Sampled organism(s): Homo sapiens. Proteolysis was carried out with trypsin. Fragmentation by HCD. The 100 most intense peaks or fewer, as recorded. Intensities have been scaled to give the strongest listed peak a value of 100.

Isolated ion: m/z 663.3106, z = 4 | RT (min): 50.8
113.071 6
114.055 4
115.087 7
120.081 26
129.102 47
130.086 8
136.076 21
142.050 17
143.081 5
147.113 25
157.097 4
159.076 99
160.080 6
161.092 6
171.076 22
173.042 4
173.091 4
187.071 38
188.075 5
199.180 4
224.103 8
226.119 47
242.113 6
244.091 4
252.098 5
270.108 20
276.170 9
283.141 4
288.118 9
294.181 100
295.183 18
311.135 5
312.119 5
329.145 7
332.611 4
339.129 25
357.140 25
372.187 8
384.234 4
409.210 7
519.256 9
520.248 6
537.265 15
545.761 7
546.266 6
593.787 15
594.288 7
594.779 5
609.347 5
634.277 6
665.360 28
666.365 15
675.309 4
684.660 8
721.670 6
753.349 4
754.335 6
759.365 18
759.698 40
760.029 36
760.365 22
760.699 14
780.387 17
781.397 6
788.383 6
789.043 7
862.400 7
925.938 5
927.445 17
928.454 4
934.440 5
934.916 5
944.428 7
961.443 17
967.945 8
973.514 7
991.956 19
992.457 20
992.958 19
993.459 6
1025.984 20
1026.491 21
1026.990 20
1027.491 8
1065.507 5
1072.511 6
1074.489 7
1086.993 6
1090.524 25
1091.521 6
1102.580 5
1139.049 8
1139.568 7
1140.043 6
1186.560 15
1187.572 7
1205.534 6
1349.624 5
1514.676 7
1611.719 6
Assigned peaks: y1 147.113; y2 294.181; y3 409.210; y4 537.265; y5 665.360; y6 780.387; y7 927.445; y8 1090.524; y8^2+ 545.761; y9 1205.534; y16^2+ 1025.984; y18^3+ 759.365; y19^3+ 788.383; b2 187.071; b3 288.118; b15^2+ 862.400; y1-H2O 129.102; y1-NH3 130.086; y2-H2O 276.170; y4-H2O 519.256; y8-H2O 1072.511; y15-NH3^2+ 967.945; b3-H2O 270.108; b4-H2O 357.140; a2 159.076; int AT 173.091; int PQ 226.119; int QD 244.091; int YF 311.135; int DKQ 372.187; int VQR 384.234; int PQVQR 609.347; F immonium 120.081; Y immonium 136.076; a2 M+1 160.080; b2 M+1 188.075; y2 M+1 295.183; y8^2+ M+1 546.266; y5 M+1 666.365; y18^3+ M+1 759.698; y18^3+ M+2 760.029; y18^3+ M+3 760.365; y6 M+1 781.397; y7 M+1 928.454; y16^2+ M+1 1026.491; y16^2+ M+2 1026.990; y16^2+ M+3 1027.491; y8 M+1 1091.521
Top hit: N(+0.98)ATSPQVQRPSFMDYFDKQDFK - confident
Formula: C118H172N30O38S | Calculated mass: 2649.2170 Da | Precursor mass error: -1.4 ppm | Share of listed intensity explained: 68% | Source protein: Serine/threonine-protein kinase 3 (STK3, Q13188) | Protein positions: 382-403 | Neutral mass: 2649.213 Da | Residues whose order the peaks leave open: N1-A2, P5-Q6, V7-M13